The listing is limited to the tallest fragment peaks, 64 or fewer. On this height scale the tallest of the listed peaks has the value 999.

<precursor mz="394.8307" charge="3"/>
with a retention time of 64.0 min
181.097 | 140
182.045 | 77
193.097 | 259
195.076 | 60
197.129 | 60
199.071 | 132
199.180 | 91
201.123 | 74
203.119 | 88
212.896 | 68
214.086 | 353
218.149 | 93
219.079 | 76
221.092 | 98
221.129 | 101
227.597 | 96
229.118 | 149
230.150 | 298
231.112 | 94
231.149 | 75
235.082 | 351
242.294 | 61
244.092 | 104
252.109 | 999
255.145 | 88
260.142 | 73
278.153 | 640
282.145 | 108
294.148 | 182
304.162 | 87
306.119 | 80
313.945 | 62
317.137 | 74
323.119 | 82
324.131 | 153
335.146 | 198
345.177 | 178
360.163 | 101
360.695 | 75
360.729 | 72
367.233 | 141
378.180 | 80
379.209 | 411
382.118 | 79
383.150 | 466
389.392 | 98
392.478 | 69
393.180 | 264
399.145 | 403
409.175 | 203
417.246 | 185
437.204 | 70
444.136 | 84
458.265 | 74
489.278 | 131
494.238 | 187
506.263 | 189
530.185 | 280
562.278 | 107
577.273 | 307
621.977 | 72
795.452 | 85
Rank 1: NHM(ox)MM(ox)IDMK 80%; NHMM(ox)M(ox)IDMK 15%
The doubt is over which residue is modified.
Fragment annotation (first sequence):
m/z 278.153: y2
m/z 393.180: y3
m/z 506.263: y4
m/z 252.109: b2
m/z 399.145: b3
m/z 530.185: b4
m/z 260.142: y2-H2O
m/z 235.082: b2-NH3
m/z 335.146: b3-CH4SO
m/z 382.118: b3-NH3

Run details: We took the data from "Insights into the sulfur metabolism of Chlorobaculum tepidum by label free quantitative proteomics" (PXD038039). Derived from Chlorobaculum tepidum TLS. Recorded for this sample: material: whole cell lysate; time: 20 hours post incubation. Digest: trypsin. The method of fragmentation was HCD.